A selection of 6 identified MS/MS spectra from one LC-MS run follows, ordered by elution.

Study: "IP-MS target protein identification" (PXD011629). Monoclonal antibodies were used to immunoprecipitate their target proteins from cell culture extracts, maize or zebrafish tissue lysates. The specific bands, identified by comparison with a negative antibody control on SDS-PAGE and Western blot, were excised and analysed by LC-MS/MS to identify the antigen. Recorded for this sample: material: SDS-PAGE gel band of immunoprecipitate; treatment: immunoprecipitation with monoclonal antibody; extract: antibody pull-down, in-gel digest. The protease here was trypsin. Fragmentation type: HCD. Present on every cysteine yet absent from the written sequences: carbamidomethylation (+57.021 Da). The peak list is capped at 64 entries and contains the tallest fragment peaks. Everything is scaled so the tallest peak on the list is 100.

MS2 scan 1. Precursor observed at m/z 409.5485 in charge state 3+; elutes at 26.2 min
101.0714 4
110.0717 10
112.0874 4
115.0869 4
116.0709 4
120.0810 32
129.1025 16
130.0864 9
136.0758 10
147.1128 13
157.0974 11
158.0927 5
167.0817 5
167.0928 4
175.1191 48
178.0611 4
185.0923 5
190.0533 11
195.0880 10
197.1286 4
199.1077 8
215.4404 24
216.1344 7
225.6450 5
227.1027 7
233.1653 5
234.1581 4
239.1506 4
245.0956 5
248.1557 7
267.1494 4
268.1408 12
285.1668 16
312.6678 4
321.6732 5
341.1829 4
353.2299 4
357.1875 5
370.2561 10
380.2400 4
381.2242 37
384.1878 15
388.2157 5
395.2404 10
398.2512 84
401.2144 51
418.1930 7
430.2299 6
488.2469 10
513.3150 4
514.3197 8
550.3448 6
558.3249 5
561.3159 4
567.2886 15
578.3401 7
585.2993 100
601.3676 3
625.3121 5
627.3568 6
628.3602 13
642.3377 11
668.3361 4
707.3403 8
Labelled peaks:
175.1191,y_1 +R
401.2144,y_3 +PE
488.2469,y_4 +S
585.2993,y_5 +P
285.1668,b_2 +QR
398.2512,b_3 +L
248.1557,b_4^2 +P
642.3377,b_5 +M(+15.99)
321.6732,b_5^2
158.0927,y_1-NH3
384.1878,y_3-NH3
567.2886,y_5-H2O
668.3361,y_6-CH4SO
268.1408,b_2-NH3
380.2400,b_3-H2O
381.2242,b_3-NH3
239.1506,b_4-H2O^2
578.3401,b_5-CH4SO
625.3121,b_5-NH3
312.6678,b_5-H2O^2
101.0714,a_1
370.2561,a_3
388.2157,parent-CH4SO^3
157.0974,internal PS-CO
167.0817,internal PS-H2O
185.0923,internal PS
199.1077,internal PE-CO
227.1027,internal PE
245.0956,internal PM(+15.99)
112.0874,imm(R-NH3)
Candidate: QRLPM(+15.99)PSPER (high)
Matched intensity: 65%
Backbone bonds with an ion: 7 of 9
Protein: Large ribosomal subunit protein uL29m (MRPL47, Q9HD33)
Protein's organism: Homo sapiens
Precursor neutral mass: 1225.624 Da
Order not shown by the fragments: Q1-R2, P8-E9

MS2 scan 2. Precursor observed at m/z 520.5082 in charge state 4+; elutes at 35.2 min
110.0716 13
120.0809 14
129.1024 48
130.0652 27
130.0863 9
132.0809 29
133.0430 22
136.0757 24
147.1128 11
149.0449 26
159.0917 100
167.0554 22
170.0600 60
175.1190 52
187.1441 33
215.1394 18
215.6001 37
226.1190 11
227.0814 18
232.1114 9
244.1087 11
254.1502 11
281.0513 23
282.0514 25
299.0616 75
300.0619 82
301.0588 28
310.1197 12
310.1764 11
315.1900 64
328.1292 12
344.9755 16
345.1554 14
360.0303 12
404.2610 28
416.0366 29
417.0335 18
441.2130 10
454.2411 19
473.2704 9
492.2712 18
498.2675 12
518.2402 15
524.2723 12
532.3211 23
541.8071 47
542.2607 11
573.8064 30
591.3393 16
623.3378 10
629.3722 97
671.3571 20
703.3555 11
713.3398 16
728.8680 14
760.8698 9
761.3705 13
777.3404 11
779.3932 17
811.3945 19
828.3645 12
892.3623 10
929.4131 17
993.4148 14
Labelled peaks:
175.1190,y_1 +R
404.2610,y_3 +TK
532.3211,y_4 +Q
629.3722,y_5 +P
315.1900,y_5^2
524.2723,y_8^2 +M(+15.99)RD
573.8064,y_9^2 +V
623.3378,y_10^2 +V
703.3555,y_11^2 +C
760.8698,y_12^2 +D
811.3945,y_13^2 +T
244.1087,b_2 +WG
345.1554,b_3 +T
492.2712,y_8-CH4SO^2
541.8071,y_9-CH4SO^2
591.3393,y_10-CH4SO^2
671.3571,y_11-CH4SO^2
728.8680,y_12-CH4SO^2
779.3932,y_13-CH4SO^2
518.2402,internal VM(+15.99)RD
133.0430,imm(C(cam))
159.0917,imm(W)
761.3705,y_12^2 iso1
Candidate: WGTLTDCVVM(+15.99)RDPQTKR (high)
Matched intensity: 42%
Backbone bonds with an ion: 12 of 16
Protein: Heterogeneous nuclear ribonucleoprotein A3 (HNRNPA3, P51991)
Protein's organism: Homo sapiens
Precursor neutral mass: 2078.004 Da
Order not shown by the fragments: W1-G2, M10-D12, T15-K16

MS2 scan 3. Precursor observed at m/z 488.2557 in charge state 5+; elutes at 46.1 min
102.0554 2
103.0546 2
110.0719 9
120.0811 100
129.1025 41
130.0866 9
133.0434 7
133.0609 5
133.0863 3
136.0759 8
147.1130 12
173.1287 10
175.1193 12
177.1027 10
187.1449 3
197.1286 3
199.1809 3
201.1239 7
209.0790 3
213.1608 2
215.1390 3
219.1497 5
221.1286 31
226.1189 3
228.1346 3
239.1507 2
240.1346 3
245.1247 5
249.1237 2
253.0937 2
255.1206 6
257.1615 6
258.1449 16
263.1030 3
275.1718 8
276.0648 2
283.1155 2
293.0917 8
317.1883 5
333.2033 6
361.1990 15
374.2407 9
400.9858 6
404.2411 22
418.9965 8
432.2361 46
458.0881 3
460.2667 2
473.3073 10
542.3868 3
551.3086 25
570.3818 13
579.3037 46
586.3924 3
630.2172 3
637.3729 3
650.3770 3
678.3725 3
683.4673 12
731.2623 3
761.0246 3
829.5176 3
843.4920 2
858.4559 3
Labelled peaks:
147.1130,y_1 +K
275.1718,y_2 +Q
374.2407,y_3 +V
473.3073,y_4 +V
586.3924,y_5 +I
829.5176,y_7 +DK
361.1990,b_3 +RGF
432.2361,b_4 +A
579.3037,b_5 +F
678.3725,b_6 +V
129.1025,y_1-H2O
130.0866,y_1-NH3
257.1615,y_2-H2O
258.1449,y_2-NH3
333.2033,a_3
404.2411,a_4
551.3086,a_5
650.3770,a_6
173.1287,internal VT-CO
201.1239,internal VT
213.1608,internal IV
221.1286,internal TF-CO
228.1346,internal VQ
249.1237,internal TF
253.0937,internal DH
263.1030,internal FD
110.0719,imm(H)
120.0811,imm(F)
Candidate: RGFAFVTFDDHDTVDKIVVQK (high)
Matched intensity: 73%
Backbone bonds with an ion: 10 of 20
Protein: Heterogeneous nuclear ribonucleoprotein A3 (HNRNPA3, P51991)
Protein's organism: Homo sapiens
Precursor neutral mass: 2436.242 Da
Order not shown by the fragments: R1-F3, T7-V14, D15-K16

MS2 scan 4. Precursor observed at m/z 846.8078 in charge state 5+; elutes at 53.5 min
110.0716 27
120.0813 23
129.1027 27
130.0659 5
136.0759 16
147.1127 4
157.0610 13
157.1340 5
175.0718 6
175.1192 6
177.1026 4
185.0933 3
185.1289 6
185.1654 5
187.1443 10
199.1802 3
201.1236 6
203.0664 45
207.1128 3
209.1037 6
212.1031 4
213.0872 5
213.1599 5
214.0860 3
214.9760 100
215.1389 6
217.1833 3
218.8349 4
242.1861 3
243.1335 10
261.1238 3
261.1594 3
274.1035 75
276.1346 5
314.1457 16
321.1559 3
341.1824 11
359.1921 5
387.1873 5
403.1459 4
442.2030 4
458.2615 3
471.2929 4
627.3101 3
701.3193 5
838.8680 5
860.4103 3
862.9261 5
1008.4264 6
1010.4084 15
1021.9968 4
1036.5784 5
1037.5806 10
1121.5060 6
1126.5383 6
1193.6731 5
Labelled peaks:
314.1457,y_3 +HAS
442.2030,y_4 +Q
701.3193,y_7 +STA
1008.4264,y_9 +CF
1121.5060,y_10 +L
1126.5383,y_20^2
203.0664,b_2 +SD
274.1035,b_3 +A
387.1873,b_4 +L
175.0718,a_2
359.1921,a_4
157.1340,internal AL-CO
185.1289,internal AL
187.1443,internal TL-CO
209.1037,internal HA
212.1031,internal NP
215.1389,internal TL
242.1861,internal LK
243.1335,internal LE
261.1238,internal PY
261.1594,internal FL
110.0716,imm(H)
120.0813,imm(F)
136.0759,imm(Y)
Candidate: SDALETLGFLNHYQM(+15.99)KNPNGPYPYTLKLCFSTAQHAS (fairly high)
Matched intensity: 51%
Backbone bonds with an ion: 9 of 36
Protein: Heterogeneous nuclear ribonucleoprotein L (HNRNPL, P14866)
Protein's organism: Homo sapiens
Precursor neutral mass: 4229.003 Da
Order not shown by the fragments: S1-D2, E5-N17, P18-K27, C29-F30, S31-A33, H35-S37

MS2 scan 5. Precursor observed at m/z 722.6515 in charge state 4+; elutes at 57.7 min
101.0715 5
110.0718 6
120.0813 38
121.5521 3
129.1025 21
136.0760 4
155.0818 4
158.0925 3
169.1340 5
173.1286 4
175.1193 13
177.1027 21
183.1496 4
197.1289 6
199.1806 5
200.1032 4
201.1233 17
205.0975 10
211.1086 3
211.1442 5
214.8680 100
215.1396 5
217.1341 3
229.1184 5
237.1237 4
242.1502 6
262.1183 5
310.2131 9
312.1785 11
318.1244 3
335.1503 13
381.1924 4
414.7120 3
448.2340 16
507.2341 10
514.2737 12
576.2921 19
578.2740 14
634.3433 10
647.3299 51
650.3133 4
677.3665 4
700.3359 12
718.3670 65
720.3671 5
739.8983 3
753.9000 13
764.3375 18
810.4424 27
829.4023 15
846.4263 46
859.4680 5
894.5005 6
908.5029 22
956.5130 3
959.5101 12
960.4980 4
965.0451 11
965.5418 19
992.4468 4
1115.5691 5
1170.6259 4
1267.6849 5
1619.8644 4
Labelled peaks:
175.1193,y_1 +R
335.1503,y_2 +C
448.2340,y_3 +L
576.2921,y_4 +Q
647.3299,y_5 +A
718.3670,y_6 +A
846.4263,y_7 +Q
959.5101,y_8 +I
753.9000,b_14^2
1619.8644,b_15 +L
810.4424,b_15^2
908.5029,b_17^2 +PV
965.0451,b_18^2 +L
158.0925,y_1-NH3
318.1244,y_2-NH3
829.4023,y_7-NH3
169.1340,internal PV-CO
173.1286,internal IS-CO
183.1496,internal LP-CO
197.1289,internal PV
200.1032,internal QA
201.1233,internal IS
211.1442,internal LP
242.1502,internal LQ
310.2131,internal LPV
101.0715,imm(Q)
110.0718,imm(H)
965.5418,b_18^2 iso1
Candidate: KISASLQSQSPEHLLPVLIQAAQLCR (fairly high)
Matched intensity: 53%
Backbone bonds with an ion: 11 of 25
Protein: Signal recognition particle subunit SRP72 (SRP72, O76094)
Protein's organism: Homo sapiens
Precursor neutral mass: 2886.577 Da
Order not shown by the fragments: K1-L14, P16-V17

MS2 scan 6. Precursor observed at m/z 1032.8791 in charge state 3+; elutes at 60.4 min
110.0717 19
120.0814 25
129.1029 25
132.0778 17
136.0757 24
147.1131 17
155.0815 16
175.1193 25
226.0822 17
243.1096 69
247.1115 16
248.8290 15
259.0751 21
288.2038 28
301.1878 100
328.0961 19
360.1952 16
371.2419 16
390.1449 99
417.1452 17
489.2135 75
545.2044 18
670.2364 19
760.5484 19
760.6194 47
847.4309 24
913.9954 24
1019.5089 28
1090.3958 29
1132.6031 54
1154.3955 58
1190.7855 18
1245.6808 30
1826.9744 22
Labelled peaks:
147.1131,y_1 +K
301.1878,y_3 +PG
847.4309,y_9
1019.5089,y_11 +AT
1132.6031,y_12 +L
1245.6808,y_13 +I
1826.9744,y_18
913.9954,y_18^2
243.1096,b_2 +NQ
390.1449,b_3 +M(+15.99)
489.2135,b_4 +V
129.1029,y_1-H2O
226.0822,b_2-NH3
155.0815,internal GP
247.1115,internal M(+15.99)V
360.1952,internal M(+15.99)VL
110.0717,imm(H)
120.0814,imm(F)
Candidate: NQM(+15.99)VLLQGGEALPFSHLILATGSTGPFPGK (fairly high)
Matched intensity: 63%
Backbone bonds with an ion: 10 of 29
Protein: Ferroptosis suppressor protein 1 (AIFM2, Q9BRQ8)
Protein's organism: Homo sapiens
Precursor neutral mass: 3095.615 Da
Order not shown by the fragments: N1-Q2, L5-L12, P13-L17, A20-T21, G22-F27, P28-G29